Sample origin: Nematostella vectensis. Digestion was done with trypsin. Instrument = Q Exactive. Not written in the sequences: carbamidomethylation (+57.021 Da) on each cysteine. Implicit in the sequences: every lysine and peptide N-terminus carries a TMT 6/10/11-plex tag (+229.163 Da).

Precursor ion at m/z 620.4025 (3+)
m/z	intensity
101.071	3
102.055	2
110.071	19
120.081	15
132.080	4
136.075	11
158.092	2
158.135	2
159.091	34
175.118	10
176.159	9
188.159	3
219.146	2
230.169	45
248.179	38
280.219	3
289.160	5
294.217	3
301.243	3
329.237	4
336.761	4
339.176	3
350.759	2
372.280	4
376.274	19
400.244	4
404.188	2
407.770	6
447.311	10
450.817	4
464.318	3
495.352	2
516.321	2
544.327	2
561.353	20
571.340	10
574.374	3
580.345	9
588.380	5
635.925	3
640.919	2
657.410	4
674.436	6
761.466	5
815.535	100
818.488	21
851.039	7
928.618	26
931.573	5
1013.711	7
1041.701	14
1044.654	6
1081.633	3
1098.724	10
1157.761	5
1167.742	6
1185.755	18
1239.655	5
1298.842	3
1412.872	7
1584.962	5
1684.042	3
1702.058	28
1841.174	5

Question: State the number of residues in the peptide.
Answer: A total of 11 residues.

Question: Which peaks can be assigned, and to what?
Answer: 376.274 [y(1)+], 447.311 [y(2)+], 561.353 [y(3)+], 674.436 [y(4)+], 761.466 [y(5)+], 818.488 [y(6)+], 931.573 [y(7)+], 1044.654 [y(8)+], 580.345 [y(9)++], 294.217 [b(1)++], 350.759 [b(2)++], 815.535 [b(3)+], 928.618 [b(4)+], 1041.701 [b(5)+], 1098.724 [b(6)+], 1185.755 [b(7)+], 1298.842 [b(8)+], 1412.872 [b(9)+], 544.327 [y(3)-NH3+], 657.410 [y(4)-NH3+], 571.340 [y(9)-H2O++], 1167.742 [b(7)-H2O+], 640.919 [b(8)-H2O++], 1013.711 [a(5)+], 1157.761 [a(7)+], 230.169 [intact tag]

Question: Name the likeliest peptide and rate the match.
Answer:
1. KLDIIGSLNAK [99%]

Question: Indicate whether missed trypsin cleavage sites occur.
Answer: No cut occurred after K1, so the count is 1.

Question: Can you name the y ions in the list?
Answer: y1, y2, y3, y4, y5, y6, y7, y8 and y9.

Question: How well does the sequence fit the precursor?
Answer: -0.2 ppm, based on a calculated m/z of 620.4026.